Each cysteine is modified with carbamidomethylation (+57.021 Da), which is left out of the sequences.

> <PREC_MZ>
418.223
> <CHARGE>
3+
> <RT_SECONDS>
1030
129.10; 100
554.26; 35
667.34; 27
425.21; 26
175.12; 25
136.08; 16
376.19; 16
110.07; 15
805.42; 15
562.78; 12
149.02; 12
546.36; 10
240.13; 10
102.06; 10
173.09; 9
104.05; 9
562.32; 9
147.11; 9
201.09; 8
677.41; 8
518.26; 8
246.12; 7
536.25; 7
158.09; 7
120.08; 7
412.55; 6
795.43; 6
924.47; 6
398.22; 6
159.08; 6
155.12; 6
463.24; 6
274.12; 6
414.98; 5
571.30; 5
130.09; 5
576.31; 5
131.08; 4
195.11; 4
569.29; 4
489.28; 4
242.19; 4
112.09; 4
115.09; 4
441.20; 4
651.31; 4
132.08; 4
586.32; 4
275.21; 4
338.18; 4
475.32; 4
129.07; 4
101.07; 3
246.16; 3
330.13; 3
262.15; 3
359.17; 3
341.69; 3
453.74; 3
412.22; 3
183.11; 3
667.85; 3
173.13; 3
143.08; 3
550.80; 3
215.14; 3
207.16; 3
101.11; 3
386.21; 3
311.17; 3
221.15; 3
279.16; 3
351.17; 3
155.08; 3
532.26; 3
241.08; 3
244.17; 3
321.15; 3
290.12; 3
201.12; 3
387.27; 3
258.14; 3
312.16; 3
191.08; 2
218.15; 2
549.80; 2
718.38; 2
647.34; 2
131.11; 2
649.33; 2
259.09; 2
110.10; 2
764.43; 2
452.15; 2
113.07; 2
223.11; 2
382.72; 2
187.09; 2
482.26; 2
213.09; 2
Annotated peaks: 175.12 -> y_1 +R, 338.18 -> y_2 +Y, 425.21 -> y_3 +S, 554.26 -> y_4 +E, 667.34 -> y_5 +L, 795.43 -> y_6 +K, 398.22 -> y_6²⁺, 924.47 -> y_7 +E, 562.78 -> y_9²⁺ +AE, 586.32 -> b_5, 158.09 -> y_1-NH3, 321.15 -> y_2-NH3, 536.25 -> y_4-H2O, 649.33 -> y_5-H2O, 453.74 -> y_7-H2O²⁺, 518.26 -> y_8-H2O²⁺, 183.11 -> b_2-NH3, 311.17 -> b_3-H2O, 312.16 -> b_3-NH3, 441.20 -> b_4-NH3, 569.29 -> b_5-NH3, 341.69 -> b_6-NH3²⁺, 101.11 -> a_1, 412.22 -> precursor-H2O³⁺, 412.55 -> precursor-NH3³⁺, 330.13 -> internal AEE, 102.06 -> immonium E, 112.09 -> immonium R-NH3, 136.08 -> immonium Y
Best candidate: KAEEKLESYR
Conf.: secure
Modified residues: none; Formula: C54H89N15O19; Theoretical neutral mass: 1251.6459 Da; Matched intensity: 37%; Backbone bonds with an ion: 8 of 9; Protein's organism: Homo sapiens; Precursor neutral mass: 1251.647 Da

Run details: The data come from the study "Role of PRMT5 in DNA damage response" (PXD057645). The sample was obtained from Homo sapiens. Protein cleavage by trypsin. Fragmentation by HCD; spectra measured on Orbitrap Exploris 240.